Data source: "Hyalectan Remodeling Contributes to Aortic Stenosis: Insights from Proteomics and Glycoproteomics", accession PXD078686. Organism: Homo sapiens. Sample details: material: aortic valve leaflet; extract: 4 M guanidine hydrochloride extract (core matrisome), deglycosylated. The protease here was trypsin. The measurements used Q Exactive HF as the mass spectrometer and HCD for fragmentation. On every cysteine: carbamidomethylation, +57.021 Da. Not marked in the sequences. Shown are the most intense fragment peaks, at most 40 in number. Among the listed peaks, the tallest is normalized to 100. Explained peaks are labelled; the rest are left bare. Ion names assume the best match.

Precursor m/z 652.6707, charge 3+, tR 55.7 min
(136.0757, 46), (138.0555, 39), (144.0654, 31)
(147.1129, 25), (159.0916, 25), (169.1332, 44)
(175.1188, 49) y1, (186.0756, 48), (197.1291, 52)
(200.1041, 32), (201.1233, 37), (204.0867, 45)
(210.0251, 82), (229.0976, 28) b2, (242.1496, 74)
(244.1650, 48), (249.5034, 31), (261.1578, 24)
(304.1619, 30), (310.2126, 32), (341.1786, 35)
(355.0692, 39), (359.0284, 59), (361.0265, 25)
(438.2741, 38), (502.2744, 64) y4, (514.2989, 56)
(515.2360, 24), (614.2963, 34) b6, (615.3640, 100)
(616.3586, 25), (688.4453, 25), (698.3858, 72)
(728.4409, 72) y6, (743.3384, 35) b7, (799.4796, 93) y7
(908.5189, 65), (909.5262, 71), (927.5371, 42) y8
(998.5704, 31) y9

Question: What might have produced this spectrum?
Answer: PMVSAQESQAQAILQQAR (confidence 99%)